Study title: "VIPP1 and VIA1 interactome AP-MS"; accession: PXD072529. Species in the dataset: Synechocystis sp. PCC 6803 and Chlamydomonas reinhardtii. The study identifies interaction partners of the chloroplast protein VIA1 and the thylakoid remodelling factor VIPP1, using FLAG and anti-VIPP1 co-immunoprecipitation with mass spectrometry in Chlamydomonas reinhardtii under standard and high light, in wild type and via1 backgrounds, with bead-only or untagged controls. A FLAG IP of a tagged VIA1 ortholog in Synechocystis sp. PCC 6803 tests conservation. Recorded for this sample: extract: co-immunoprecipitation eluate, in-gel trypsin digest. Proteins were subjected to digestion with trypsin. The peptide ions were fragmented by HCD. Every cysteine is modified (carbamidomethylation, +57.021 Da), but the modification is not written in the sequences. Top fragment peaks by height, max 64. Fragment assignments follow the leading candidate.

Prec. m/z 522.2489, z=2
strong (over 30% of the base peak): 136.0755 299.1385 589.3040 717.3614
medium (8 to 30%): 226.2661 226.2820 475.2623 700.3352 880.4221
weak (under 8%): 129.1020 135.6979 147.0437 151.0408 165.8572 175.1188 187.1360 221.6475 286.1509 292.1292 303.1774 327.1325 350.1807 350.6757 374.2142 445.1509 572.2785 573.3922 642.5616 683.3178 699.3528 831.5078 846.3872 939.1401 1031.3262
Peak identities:
175.1188  y1 +R
303.1774  y2 +Q
374.2142  y3 +A
475.2623  y4 +T
589.3040  y5 +N
717.3614  y6 +Q
880.4221  y7 +Y
327.1325  b2 +YY
286.1509  y2-NH3
572.2785  y5-NH3
699.3528  y6-H2O
700.3352  y6-NH3
350.1807  y6-H2O++
350.6757  y6-NH3++
299.1385  a2
292.1292  int YQ
136.0755  immonium Y
First choice: YYQNTAQR - near certain
Calculated mass: 1042.4832 Da; Precursor error: +0.0 ppm; Share of listed intensity explained: 87%; Bond coverage: 7 of 7; From protein: Iron-sulfur cluster biosynthesis family (CHLRE_07g338350v5, A0A2K3DKE5); Organism: Chlamydomonas reinhardtii; Specificity: one end was not made by the enzyme